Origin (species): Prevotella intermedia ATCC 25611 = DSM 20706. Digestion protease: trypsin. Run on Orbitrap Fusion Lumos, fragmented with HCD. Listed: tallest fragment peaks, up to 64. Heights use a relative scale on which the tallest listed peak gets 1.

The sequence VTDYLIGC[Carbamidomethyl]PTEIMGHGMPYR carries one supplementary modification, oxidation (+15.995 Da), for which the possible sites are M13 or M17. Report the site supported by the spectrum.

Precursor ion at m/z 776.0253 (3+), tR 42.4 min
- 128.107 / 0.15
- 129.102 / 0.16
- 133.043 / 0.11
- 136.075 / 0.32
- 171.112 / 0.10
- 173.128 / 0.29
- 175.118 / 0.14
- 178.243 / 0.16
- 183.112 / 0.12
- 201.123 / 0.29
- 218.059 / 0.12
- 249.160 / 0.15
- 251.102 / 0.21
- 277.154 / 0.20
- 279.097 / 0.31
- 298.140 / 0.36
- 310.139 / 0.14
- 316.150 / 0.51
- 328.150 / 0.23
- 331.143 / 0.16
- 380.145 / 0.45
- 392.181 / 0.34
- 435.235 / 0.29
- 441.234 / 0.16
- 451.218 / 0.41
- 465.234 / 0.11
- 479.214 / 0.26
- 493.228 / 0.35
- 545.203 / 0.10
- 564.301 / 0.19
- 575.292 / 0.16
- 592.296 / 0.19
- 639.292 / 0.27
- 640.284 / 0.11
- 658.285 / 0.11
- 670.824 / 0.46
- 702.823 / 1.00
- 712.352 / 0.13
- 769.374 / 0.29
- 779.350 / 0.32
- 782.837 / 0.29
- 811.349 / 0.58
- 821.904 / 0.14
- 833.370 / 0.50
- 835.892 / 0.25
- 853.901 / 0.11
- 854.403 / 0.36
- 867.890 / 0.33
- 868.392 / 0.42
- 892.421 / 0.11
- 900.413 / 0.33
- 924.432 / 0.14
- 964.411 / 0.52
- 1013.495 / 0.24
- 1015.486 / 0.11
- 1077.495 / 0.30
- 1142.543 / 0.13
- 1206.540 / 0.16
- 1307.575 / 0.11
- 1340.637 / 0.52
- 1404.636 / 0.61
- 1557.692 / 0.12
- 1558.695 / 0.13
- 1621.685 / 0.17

M17 fits y5 at 639.292 and y7 at 833.370; the alternative, M13, fails to. The peptide is VTDYLIGC[Carbamidomethyl]PTEIMGHGM[Oxidation]PYR; the site is M17.

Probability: 99%
Peak assignments: y12++ (702.82), y12 (1404.64), y14++ (811.35), y12-CH4SO (1340.64), y8 (964.41), b3 (316.15), y7 (833.37), y12-CH4SO++ (670.82), internal-TDY (380.15), y15++ iso1 (868.39), a4 (451.22), b3-H2O (298.14), internal-TDYL (493.23), internal-DYL (392.18), y8-CH4SO (900.41), y15++ (867.89), imm. Y (136.08), y14-CH4SO++ (779.35), internal-DY (279.10), y9 (1077.50), a2 (173.13), y3 (435.24), y13++ (782.84), b2 (201.12), y7-CH4SO (769.37), y5 (639.29), b4 (479.21), y15-CH4SO++ (835.89), y9-CH4SO (1013.50), internal-PTE (328.15), internal-DY-CO (251.10), internal-YL (277.15), b5 (592.30), a5 (564.30), y14 (1621.69), y5-CH4SO (575.29), internal-IGC[Carbamidomethyl] (331.14), y10 (1206.54), internal-PTEI (441.23), internal-YL-CO (249.16), y16++ (924.43), internal-PTE-H2O (310.14), y1 (175.12), y14-CH4SO iso1 (1558.70), y6-CH4SO (712.35), y10-CH4SO (1142.54), b2-H2O (183.11), y14-CH4SO (1557.69), internal-GC[Carbamidomethyl] (218.06), y11 (1307.58), imm. C(cam) (133.04), internal-IG (171.11)